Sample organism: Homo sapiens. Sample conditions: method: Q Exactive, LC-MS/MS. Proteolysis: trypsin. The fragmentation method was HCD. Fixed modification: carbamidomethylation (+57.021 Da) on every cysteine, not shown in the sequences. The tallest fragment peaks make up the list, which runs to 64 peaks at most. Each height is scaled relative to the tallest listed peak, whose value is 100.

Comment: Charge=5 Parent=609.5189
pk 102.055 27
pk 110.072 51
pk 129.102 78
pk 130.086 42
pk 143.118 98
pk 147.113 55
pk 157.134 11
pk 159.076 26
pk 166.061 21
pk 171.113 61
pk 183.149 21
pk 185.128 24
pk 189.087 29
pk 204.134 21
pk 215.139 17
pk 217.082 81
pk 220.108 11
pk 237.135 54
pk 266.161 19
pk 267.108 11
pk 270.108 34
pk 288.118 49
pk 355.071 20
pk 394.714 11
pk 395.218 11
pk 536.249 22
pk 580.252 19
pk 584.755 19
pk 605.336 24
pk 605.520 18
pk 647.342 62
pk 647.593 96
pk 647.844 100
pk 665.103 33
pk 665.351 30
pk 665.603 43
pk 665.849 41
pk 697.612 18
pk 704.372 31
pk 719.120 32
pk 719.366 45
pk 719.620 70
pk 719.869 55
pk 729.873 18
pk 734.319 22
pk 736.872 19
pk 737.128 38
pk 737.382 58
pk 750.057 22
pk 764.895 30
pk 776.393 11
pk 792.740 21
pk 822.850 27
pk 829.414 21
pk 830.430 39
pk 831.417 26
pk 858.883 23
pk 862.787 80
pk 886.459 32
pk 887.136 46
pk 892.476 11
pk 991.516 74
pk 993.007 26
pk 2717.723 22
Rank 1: VASEAPLEHKPQVEASSPRLNPAVTCAGK (confidence 90%)
Elemental formula: C130H215N39O43S
Bonds covered: 11 of 28
Source protein: Serine/threonine-protein kinase Nek9 (NEK9, Q8TD19)
Species: Homo sapiens
Measured neutral mass: 3042.558 Da
Ion assignments:
143.12 a(2)
862.79 y(24)^3
129.10 y(1)-H2O
991.52 y(19)^2
171.11 b(2)
147.11 y(1)
110.07 H immonium
288.12 int ASE
130.09 y(1)-NH3
830.43 y(23)^3
270.11 int ASE-H2O
886.46 y(25)^3
764.90 y(15)^2
102.06 E immonium
605.34 int PLEHK
536.25 y(5)
792.74 y(22)^3
829.41 y(16)^2
204.13 y(2)